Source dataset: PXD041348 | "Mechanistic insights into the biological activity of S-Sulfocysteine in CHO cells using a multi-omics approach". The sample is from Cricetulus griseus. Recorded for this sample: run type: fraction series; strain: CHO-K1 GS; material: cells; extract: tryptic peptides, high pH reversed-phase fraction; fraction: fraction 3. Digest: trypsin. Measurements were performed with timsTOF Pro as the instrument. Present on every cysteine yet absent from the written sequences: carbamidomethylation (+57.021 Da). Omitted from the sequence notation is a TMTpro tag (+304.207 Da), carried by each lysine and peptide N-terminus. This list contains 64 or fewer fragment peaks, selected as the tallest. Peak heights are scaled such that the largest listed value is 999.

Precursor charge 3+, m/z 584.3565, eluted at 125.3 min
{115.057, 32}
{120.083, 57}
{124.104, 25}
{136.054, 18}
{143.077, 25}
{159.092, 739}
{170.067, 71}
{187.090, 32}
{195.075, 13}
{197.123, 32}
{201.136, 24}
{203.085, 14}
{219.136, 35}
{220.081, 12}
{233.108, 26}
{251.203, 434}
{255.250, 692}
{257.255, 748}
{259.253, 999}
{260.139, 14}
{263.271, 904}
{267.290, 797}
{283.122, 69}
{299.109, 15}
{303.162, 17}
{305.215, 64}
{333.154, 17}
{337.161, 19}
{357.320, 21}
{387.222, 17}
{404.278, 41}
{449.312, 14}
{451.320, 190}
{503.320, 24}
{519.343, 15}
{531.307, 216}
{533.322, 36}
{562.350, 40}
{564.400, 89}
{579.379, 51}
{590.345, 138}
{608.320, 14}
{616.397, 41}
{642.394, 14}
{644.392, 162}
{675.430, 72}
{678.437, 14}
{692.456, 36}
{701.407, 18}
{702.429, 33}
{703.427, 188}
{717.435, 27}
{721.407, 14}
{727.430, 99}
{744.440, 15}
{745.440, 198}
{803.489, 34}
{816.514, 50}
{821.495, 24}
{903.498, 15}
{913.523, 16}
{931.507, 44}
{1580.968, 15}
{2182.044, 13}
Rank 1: VEGILQEVQK, high
Modified residues: only the fixed ones
Precursor error: -0.5 ppm
Explained intensity: 11%
Bonds covered: 8 of 9
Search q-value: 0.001
Measured neutral mass: 1750.048 Da
Stretches of unproven order: Q6-E7
Annotation:
305.215 → tag ion
404.278 → b1
451.320 → y1
533.322 → b2
562.350 → a3
579.379 → y2
590.345 → b3
675.430 → a4
678.437 → y3
703.427 → b4
816.514 → b5